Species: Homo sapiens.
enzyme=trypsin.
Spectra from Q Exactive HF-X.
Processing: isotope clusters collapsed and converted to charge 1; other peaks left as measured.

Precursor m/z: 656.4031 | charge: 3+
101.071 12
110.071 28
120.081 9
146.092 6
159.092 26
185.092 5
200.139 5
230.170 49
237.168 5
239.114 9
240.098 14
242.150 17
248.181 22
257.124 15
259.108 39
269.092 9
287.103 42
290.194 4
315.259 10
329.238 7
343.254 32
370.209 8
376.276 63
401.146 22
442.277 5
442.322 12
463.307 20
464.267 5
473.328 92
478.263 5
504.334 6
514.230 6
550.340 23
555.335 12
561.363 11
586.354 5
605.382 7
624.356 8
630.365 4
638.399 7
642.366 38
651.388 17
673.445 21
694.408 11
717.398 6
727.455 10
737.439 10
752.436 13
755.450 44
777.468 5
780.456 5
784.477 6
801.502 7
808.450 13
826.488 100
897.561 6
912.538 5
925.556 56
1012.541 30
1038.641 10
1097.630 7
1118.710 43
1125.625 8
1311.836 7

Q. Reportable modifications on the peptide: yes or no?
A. Yes. Modification entry: a TMT 6/10/11-plex tag on the N-terminus and a TMT 6/10/11-plex tag on K14.

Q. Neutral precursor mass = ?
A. That works out to 1966.187 Da: (m/z − 1.00728) × 3.

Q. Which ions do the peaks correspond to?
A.
y1+ +K[TMT6plex]	376.276
y2+ +P	473.328
y2++	237.168
y4+ +LS	673.445
y5+ +Q	801.502
b1+ +[TMT6plex]-I	343.254
b3+ +PD	555.335
b4+ +S	642.366
b5+ +I	755.450
b6+ +A	826.488
b7+ +V	925.556
b8+ +I	1038.641
y5-NH3+	784.477
y6-NH3+	912.538
b4-H2O+	624.356
b5-H2O+	737.439
a1+	315.259
a5+	727.455
a7+	897.561
internal SP	185.092
internal IQ	242.150
internal QQ	257.124
internal IQQ	370.209
imm(Q)	101.071
tag ion	230.170

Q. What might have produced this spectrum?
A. [TMT6plex]-IPDSIAVIQQLSPK[TMT6plex] - secure

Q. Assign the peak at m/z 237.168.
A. What appears at m/z 237.168 is y2++, namely the last 2 residues (PK), charge 2+.